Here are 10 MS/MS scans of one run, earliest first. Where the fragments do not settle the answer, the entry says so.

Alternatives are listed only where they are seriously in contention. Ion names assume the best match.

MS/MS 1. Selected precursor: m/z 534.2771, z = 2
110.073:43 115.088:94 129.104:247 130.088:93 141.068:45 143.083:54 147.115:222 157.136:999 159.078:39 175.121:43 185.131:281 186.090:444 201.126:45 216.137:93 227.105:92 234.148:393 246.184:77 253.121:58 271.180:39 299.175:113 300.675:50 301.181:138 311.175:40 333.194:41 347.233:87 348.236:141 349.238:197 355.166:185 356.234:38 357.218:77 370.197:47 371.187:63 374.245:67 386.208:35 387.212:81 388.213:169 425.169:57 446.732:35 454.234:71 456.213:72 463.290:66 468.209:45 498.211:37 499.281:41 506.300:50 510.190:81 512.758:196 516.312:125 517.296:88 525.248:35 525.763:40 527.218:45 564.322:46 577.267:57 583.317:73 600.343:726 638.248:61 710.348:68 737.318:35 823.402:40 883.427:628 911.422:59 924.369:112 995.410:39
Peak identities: {"y1": 147.115, "y2": 246.184, "y3": 374.245, "y5": 600.343, "y5^2": 300.675, "y8": 883.427, "b2": 185.131, "y1-H2O": 129.104, "y1-NH3": 130.088, "y3-H2O": 356.234, "y3-NH3": 357.218, "y5-NH3": 583.317, "a2": 157.136, "prec-NH3^2": 525.763, "internal PE": 227.105, "internal PEQ": 355.166, "internal PEQV": 454.234}
Proposed peptide: ALEGD[Dehydrated]PEQVK - 0.60; else ALE[Dehydrated]GDPEQVK - 0.30
Neutral mass: 1066.540 Da

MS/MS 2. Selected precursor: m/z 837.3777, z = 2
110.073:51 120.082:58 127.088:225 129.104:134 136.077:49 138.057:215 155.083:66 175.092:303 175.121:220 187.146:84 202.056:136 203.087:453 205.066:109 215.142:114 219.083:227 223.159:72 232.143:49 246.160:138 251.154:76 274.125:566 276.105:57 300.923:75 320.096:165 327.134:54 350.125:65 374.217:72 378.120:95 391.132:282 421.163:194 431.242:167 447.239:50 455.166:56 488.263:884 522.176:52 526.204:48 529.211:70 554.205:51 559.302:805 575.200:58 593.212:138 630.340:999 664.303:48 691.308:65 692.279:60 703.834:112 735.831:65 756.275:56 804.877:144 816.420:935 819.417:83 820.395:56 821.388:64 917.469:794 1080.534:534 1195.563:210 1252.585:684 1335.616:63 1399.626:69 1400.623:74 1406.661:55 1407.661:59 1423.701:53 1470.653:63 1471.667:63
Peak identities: {"y1": 175.121, "y2": 246.160, "y3": 374.217, "y4": 431.242, "y5": 488.263, "y6": 559.302, "y7": 630.340, "y8": 816.420, "y9": 917.469, "y10": 1080.534, "y11": 1195.563, "y12": 1252.585, "y13": 1399.626, "y14": 1470.653, "y14^2": 735.831, "b2": 203.087, "b3": 274.125, "b4": 421.163, "b6": 593.212, "b7": 756.275, "y13-CH4SO": 1335.616, "y13-H2O^2": 691.308, "y14-CH4SO": 1406.661, "y14-CH4SO^2": 703.834, "b6-CH4SO": 529.211, "b6-H2O": 575.200, "b7-CH4SO": 692.279, "a2": 175.092, "prec-CH4SO^2": 804.877, "internal M[Oxidation]G": 205.066, "internal AM[Oxidation]": 219.083, "internal AM[Oxidation]G": 276.105, "internal M[Oxidation]GD": 320.096, "internal MAM[Oxidation]": 350.125, "internal AM[Oxidation]GD": 391.132, "imm. Y": 136.077, "y13 M+1": 1400.623, "y14-CH4SO M+1": 1407.661, "y14 M+1": 1471.667}
Proposed peptide: AMAM[Oxidation]GDYTWAAGGQAR as its M+1 isotope - 0.99
Modifications: oxidation on M4 | Elemental formula: C70H105N21O23S2 | Calculated mass: 1671.7134 Da | Explained intensity: 83% | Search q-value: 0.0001 | Species: Leuconostoc gasicomitatum | Neutral mass: 1672.741 Da (M+1 peak)

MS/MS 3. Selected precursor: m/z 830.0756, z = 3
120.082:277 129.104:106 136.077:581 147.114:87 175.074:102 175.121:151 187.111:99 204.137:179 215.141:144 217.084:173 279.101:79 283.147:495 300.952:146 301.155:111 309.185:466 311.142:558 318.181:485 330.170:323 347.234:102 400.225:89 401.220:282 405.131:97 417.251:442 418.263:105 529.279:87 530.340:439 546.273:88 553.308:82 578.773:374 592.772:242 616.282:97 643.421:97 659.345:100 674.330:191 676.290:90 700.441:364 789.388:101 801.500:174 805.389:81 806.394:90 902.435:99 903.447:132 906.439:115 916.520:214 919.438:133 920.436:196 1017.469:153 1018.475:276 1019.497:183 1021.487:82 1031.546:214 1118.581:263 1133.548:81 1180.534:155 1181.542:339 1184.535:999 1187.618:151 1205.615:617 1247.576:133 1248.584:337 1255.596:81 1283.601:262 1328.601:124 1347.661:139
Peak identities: {"y1": 147.114, "y2": 204.137, "y3": 318.181, "y4": 417.251, "y5": 530.340, "y6": 643.421, "y7": 700.441, "y8": 801.500, "y9": 916.520, "y10": 1031.546, "y11": 1118.581, "y12": 1205.615, "b2": 279.101, "b5": 616.282, "b11": 1184.535, "b11^2": 592.772, "b12": 1283.601, "y1-H2O": 129.104, "y2-NH3": 187.111, "y3-NH3": 301.155, "y4-NH3": 400.225, "internal SS": 175.074, "internal TL": 215.141, "internal DT": 217.084, "internal SSDD": 405.131, "imm. Y": 136.077}
Proposed peptide: YDSIHGTLN[Ammonia-loss]AEVSSDDTGIIVNGK - 0.65; else something unlisted - 0.35
Neutral mass: 2487.205 Da

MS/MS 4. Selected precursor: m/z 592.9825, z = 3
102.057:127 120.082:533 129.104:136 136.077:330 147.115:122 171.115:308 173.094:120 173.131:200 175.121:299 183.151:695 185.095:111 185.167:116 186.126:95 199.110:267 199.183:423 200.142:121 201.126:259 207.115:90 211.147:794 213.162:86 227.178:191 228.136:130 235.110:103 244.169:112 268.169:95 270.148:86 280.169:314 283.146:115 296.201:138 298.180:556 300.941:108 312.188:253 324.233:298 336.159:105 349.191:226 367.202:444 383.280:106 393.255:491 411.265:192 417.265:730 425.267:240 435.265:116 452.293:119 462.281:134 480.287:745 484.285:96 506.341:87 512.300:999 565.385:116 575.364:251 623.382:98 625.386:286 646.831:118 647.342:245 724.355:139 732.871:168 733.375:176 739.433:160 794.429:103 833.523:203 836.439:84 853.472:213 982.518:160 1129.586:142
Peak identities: {"y1": 175.121, "y3": 425.267, "y4": 512.300, "y5": 625.386, "y6": 739.433, "y7": 853.472, "y8": 982.518, "y9": 1129.586, "y10^2": 646.831, "y12^2": 732.871, "b2": 199.110, "b5": 484.285, "b6": 647.342, "y7-NH3": 836.439, "y12-NH3^2": 724.355, "a2": 171.115, "internal TAY": 336.159, "imm. E": 102.057, "imm. F": 120.082, "imm. Y": 136.077, "y12^2 M+1": 733.375}
Proposed peptide: TPITAYFENNLSLHR as its M+1 isotope - 0.99
Modifications: none | Elemental formula: C80H122N22O24 | Calculated mass: 1774.9002 Da | Explained intensity: 34% | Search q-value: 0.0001 | Species: Leuconostoc gasicomitatum | Neutral mass: 1775.926 Da (M+1 peak)

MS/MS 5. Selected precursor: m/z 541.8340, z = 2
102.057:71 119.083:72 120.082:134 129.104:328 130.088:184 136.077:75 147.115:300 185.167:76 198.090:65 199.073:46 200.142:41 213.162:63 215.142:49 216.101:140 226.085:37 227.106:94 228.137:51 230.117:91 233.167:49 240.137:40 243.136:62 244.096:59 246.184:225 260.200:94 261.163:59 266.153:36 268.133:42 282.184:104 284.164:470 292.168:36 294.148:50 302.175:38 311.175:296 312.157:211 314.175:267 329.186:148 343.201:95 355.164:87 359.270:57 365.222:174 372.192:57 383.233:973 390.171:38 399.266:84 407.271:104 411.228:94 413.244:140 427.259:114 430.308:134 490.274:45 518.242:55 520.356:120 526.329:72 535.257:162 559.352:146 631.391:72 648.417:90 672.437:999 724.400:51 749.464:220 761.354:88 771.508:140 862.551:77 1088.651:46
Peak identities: nothing assigned
Proposed peptide: unidentified
Neutral mass: 1081.653 Da

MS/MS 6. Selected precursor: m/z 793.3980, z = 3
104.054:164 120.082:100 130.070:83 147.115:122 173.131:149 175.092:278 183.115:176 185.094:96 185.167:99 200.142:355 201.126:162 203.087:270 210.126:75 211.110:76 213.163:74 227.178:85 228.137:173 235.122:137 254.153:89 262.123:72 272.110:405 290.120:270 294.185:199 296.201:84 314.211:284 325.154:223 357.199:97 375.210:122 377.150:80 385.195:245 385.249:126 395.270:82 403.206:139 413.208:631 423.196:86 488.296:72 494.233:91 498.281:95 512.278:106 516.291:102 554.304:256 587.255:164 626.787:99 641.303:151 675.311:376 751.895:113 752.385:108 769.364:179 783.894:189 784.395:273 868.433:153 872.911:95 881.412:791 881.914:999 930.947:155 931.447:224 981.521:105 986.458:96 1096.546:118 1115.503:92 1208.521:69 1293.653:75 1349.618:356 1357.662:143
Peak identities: {"y1": 147.115, "y2": 294.185, "y4": 554.304, "y6": 784.395, "y8": 986.458, "y9": 1115.503, "y10^2": 626.787, "y11": 1349.618, "y11^2": 675.311, "y15^2": 881.412, "y16^2": 930.947, "b2": 203.087, "b3": 290.120, "b4": 403.206, "b5": 516.291, "b3-H2O": 272.110, "b4-H2O": 385.195, "b5-H2O": 498.281, "a2": 175.092, "a3": 262.123, "a4": 375.210, "a5": 488.296, "internal SI-CO": 173.131, "internal SI-H2O": 183.115, "internal PS": 185.094, "internal LV-CO": 185.167, "internal SI": 201.126, "internal LV": 213.163, "internal IL": 227.178, "internal PH": 235.122, "internal SIL-H2O": 296.201, "internal SIL": 314.211, "internal ASIL": 385.249, "internal PSLD": 413.208, "imm. M": 104.054, "imm. F": 120.082, "y15^2 M+1": 881.914, "y16^2 M+1": 931.447}
Proposed peptide: MASILVPSLDPHESDETPYFK as its M+2 isotope - 0.99
Modifications: none | Elemental formula: C107H162N24O35S | Calculated mass: 2375.1355 Da | Explained intensity: 72% | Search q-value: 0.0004 | Species: Leuconostoc gasicomitatum | Neutral mass: 2377.172 Da (M+2 peak)

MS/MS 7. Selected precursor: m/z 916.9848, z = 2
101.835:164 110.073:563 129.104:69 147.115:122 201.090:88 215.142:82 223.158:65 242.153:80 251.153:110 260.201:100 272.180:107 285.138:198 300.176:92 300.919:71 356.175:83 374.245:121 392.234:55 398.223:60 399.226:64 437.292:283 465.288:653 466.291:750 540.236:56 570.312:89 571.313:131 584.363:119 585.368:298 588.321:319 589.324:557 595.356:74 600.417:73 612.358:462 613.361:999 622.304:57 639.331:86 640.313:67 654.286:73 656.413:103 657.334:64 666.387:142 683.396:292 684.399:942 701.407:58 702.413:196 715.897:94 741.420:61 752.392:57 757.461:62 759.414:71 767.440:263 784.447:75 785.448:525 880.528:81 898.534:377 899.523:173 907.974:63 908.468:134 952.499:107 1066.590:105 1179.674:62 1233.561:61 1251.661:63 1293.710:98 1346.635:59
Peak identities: {"y1": 147.115, "y2": 260.201, "y3": 374.245, "y5": 600.417, "y9": 1066.590, "y10": 1179.674, "y11": 1293.710, "y12^2": 715.897, "y13^2": 759.414, "b6": 654.286, "b11": 1233.561, "b12": 1346.635, "y1-H2O": 129.104, "prec-H2O^2": 907.974, "prec-NH3^2": 908.468, "imm. H": 110.073}
Proposed peptide: N[Deamidated]SLSHNLSTYDLLNIK - 0.95
Modifications: deamidation on N1 | Elemental formula: C80H129N21O28 | Calculated mass: 1831.9316 Da | Precursor error: +12.8 ppm | Explained intensity: 16% | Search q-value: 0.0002 | Species: Leuconostoc gelidum | Neutral mass: 1831.955 Da

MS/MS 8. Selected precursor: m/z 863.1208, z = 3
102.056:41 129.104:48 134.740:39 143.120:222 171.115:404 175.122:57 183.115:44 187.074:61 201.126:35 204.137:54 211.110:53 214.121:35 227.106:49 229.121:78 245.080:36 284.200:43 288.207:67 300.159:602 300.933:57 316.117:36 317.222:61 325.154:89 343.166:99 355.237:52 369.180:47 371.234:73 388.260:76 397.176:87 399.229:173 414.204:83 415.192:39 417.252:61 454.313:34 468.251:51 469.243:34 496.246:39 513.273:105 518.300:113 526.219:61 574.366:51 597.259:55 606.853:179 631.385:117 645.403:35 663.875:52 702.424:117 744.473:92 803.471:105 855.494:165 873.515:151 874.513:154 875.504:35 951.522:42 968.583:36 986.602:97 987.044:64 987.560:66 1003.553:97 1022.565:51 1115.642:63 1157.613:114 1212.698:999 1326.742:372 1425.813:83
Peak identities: nothing assigned
Proposed peptide: no reliable match
Neutral mass: 2586.341 Da

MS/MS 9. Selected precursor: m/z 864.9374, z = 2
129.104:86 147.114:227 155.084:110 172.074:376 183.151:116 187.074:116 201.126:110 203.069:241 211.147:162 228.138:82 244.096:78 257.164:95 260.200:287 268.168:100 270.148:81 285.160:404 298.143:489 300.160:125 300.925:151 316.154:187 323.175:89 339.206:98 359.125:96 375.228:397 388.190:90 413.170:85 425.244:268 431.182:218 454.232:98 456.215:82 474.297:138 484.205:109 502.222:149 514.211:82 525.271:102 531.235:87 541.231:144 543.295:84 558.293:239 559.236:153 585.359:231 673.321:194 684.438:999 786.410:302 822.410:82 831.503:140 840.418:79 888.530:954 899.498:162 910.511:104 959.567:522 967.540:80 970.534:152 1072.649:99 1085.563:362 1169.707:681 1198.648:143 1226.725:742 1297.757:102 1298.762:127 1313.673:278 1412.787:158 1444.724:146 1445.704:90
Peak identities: {"y1": 147.114, "y4": 388.190, "y6": 558.293, "y7": 673.321, "y8": 786.410, "y9": 899.498, "y10": 970.534, "y11": 1085.563, "y12": 1198.648, "y13": 1313.673, "y14": 1444.724, "b2": 172.074, "b3": 285.160, "b5": 531.235, "y1-H2O": 129.104, "b5-NH3": 514.211, "a3": 257.164, "internal LN[Ammonia-loss]S": 298.143, "internal IDA": 300.160}
Proposed peptide: GNLMDIDAIIDGLN[Ammonia-loss]SGK - 0.70; else something unlisted - 0.30
Neutral mass: 1727.860 Da

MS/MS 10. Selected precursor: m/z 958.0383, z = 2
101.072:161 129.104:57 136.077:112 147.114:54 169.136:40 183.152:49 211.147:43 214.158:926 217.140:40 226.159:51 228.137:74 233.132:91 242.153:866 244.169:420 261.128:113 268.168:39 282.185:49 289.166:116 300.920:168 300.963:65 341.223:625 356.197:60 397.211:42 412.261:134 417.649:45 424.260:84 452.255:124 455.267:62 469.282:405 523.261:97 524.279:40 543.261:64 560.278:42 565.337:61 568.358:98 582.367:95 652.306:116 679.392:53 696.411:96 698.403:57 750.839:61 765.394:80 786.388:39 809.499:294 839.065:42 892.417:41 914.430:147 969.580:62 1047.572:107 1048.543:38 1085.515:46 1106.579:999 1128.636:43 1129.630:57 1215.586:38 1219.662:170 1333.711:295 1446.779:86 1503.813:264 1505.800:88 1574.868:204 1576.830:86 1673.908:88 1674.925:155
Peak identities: {"y3": 289.166, "y5": 523.261, "y6": 652.306, "y7": 765.394, "y10": 1106.579, "y11": 1219.662, "y12": 1333.711, "y13": 1446.779, "y14": 1503.813, "y15": 1574.868, "y16": 1673.908, "b2": 242.153, "b3": 341.223, "b4": 412.261, "b5": 469.282, "b6": 582.367, "b7": 696.411, "b8": 809.499, "b7-NH3": 679.392, "a1": 101.072, "a2": 214.158, "internal LP-CO": 183.152, "internal LP": 211.147, "internal LN": 228.137, "internal AGLN": 356.197, "imm. Y": 136.077, "y16 M+1": 1674.925}
Proposed peptide: [Carbamidomethyl]-AIVAGLNLPMLIEAYGGR - 0.65; else something unlisted - 0.35
Neutral mass: 1914.062 Da

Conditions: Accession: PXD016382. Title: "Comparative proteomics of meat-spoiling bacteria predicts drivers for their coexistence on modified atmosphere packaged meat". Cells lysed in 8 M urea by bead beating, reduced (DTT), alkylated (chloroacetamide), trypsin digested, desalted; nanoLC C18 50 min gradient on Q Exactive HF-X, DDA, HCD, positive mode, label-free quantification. The sample was digested using trypsin. Mass spectrometer: Q Exactive HF-X. Fragmentation method: HCD.